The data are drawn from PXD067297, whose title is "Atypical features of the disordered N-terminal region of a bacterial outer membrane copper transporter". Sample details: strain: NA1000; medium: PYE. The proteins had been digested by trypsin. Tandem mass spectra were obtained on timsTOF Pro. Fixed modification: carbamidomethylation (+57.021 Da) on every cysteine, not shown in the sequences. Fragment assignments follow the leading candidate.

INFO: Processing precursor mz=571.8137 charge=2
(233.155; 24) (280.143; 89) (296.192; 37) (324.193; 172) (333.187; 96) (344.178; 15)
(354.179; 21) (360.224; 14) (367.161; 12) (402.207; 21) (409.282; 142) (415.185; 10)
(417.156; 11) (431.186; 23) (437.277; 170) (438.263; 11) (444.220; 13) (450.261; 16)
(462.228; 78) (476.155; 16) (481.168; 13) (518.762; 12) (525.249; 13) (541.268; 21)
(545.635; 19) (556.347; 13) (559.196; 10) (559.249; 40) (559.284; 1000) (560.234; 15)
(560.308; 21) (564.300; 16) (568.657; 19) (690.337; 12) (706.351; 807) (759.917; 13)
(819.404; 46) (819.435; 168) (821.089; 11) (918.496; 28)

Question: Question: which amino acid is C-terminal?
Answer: Arginine (R)

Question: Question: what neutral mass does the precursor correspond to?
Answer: Neutral mass = 2 × (m/z − 1.00728) = 1141.613 Da.

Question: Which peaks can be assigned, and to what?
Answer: 333.187 -> y3 +GTR | 462.228 -> y4 +E | 559.284 -> y5 +P | 280.143 -> y5^2+ | 706.351 -> y6 +F | 819.435 -> y7 +I | 918.496 -> y8 +V | 324.193 -> b3 +[-17.0265]-QIV | 437.277 -> b4 +I | 444.220 -> y4-H2O | 541.268 -> y5-H2O | 296.192 -> a3 | 409.282 -> a4

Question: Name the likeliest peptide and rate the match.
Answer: [-17.0265]-QIVIFPEGTR
Match probability: 99%

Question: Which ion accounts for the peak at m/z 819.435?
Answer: For m/z 819.435, the assignment is y7: the last 7 residues (IFPEGTR), charge 1+.

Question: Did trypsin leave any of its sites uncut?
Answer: Count: 0.

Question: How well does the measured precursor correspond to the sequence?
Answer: The theoretical m/z is 571.8139, which gives an error of -0.3 ppm.